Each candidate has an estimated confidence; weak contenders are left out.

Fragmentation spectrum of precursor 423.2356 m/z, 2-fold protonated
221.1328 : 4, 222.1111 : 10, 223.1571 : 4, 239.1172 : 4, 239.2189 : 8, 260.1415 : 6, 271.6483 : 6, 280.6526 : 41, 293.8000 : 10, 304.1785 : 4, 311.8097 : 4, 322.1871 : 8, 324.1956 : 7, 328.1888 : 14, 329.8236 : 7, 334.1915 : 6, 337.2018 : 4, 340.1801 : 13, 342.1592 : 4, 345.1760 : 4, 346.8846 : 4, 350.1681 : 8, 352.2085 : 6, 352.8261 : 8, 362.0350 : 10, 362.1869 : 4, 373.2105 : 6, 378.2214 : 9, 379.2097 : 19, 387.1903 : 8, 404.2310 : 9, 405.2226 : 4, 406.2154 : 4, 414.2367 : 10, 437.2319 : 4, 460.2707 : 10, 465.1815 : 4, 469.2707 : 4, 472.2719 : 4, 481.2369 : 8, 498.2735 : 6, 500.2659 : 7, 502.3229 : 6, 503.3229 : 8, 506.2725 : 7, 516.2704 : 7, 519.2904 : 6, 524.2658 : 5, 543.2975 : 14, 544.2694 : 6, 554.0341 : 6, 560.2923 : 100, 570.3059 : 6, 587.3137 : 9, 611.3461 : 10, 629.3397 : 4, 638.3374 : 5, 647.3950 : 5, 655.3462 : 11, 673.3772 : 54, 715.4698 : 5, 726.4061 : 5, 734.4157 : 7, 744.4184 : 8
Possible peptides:
1. TALHTFR: 85%
Modified residues: none | Elemental formula: C38H60N12O10 | Monoisotopic mass: 844.4555 Da | Precursor mass error: +1.3 ppm | Matched intensity: 41% | Cleavages seen: 4 of 6
Peak labels: 322.1871 is y2 | 560.2923 is y4 | 280.6526 is y4++ | 673.3772 is y5 | 744.4184 is y6 | 304.1785 is y2-H2O | 271.6483 is y4-H2O++ | 328.1888 is y5-H2O++ | 726.4061 is y6-H2O | 405.2226 is b4-H2O | 506.2725 is b5-H2O

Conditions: The sample was obtained from Ovis aries. Protein digestion was performed with trypsin. The data come from timsTOF Pro.